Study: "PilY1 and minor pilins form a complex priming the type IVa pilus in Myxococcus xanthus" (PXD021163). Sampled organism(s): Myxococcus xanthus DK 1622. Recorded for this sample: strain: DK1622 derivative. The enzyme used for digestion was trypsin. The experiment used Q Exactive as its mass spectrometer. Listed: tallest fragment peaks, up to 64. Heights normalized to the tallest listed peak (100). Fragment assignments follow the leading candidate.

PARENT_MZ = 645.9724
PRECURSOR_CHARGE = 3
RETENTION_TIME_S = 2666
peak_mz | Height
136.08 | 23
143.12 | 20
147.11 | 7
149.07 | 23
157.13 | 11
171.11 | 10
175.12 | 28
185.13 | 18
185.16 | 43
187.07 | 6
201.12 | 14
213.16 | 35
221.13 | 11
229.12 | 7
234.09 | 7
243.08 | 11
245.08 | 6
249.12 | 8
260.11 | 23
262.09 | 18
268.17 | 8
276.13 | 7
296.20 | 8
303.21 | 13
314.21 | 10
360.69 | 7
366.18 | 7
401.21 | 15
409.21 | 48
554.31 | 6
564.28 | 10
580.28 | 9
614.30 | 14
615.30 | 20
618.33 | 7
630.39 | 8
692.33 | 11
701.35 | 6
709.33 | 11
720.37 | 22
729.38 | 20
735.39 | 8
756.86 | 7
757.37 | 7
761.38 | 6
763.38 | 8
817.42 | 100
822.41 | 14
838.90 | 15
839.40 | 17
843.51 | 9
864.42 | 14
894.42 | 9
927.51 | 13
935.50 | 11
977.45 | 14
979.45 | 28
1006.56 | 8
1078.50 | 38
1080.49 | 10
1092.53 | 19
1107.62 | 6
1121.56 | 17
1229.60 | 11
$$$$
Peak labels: 136.08 -> immonium Y, 175.12 -> y1, 243.08 -> b2-NH3, 260.11 -> b2, 366.18 -> internal HID, 401.21 -> y3, 564.28 -> y4, 615.30 -> y10++, 692.33 -> y5, 701.35 -> y12++, 756.86 -> y13-NH3++, 763.38 -> y6, 838.90 -> y14++, 839.40 -> y14++ iso1, 864.42 -> y7, 894.42 -> y15-NH3++, 979.45 -> y8, 1092.53 -> y9, 1229.60 -> y10
Potential peptides:
1) MQFQTAHIDTAQYPER 0.99
Mods: none | Formula: C84H126N24O27S | Theoretical neutral mass: 1934.8945 Da | Share of listed intensity explained: 29% | Cleavages seen: 11 of 15 | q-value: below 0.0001 | Protein: Methyltransferase domain-containing protein (MXAN_6020, Q1CZL8) | Protein's organism: Myxococcus xanthus | Measured neutral mass: 1934.895 Da
Probably mixed in: LVTC(cam)PPAEFTR (2+), giving 213.16 -> b2, 314.21 -> b3, 720.37 -> y6, 817.42 -> y7, 977.45 -> y8, 1078.50 -> y9